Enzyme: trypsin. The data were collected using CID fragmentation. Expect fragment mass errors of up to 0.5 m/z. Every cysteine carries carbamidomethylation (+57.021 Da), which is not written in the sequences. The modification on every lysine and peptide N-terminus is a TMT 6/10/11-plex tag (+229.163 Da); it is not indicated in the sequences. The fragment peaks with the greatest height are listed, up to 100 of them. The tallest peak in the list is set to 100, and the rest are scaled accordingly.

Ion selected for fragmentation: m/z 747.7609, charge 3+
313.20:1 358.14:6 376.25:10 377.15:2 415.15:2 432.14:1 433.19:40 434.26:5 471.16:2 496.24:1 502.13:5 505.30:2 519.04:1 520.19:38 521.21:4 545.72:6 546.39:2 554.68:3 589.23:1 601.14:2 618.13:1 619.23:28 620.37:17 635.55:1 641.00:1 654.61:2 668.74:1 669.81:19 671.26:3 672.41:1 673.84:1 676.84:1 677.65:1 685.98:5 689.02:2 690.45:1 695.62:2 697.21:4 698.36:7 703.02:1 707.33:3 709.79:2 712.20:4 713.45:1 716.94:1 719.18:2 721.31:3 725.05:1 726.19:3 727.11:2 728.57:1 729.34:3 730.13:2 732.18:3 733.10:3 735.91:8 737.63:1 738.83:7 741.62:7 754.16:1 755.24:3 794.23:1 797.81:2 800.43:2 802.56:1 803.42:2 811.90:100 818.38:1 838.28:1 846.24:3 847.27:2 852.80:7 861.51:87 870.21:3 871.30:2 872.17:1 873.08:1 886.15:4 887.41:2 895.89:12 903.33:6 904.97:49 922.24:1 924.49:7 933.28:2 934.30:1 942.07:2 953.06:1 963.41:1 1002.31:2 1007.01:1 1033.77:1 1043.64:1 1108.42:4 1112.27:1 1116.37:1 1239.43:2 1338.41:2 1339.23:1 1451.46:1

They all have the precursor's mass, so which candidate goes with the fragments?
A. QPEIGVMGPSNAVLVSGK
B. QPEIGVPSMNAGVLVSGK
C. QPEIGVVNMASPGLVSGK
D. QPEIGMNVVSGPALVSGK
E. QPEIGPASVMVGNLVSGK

Final answer: E, QPEIGPASVMVGNLVSGK. Per candidate, the matched b and y ions number 11 for A, 9 for B, 11 for C, 10 for D and 18 for E.

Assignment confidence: 0.99
Fragment assignments:
y1	376.25
y1 13C	377.15
y2-H2O	415.15
y2	433.19
y2 13C	434.26
y3	520.19
y3 13C	521.21
b9-H2O(2+)	545.72
b9(2+)	554.68
y4	619.23
b11(2+)	669.81
b4	697.21
b12(2+)	698.36
y13-NH3(2+) or y13-H2O(2+)	735.91
b13(2+)	755.24
b14(2+)	811.90
b15(2+)	861.51
b16-H2O(2+)	895.89
y7	903.33
b16(2+)	904.97
b17-H2O(2+)	924.49
b9	1108.42
b10	1239.43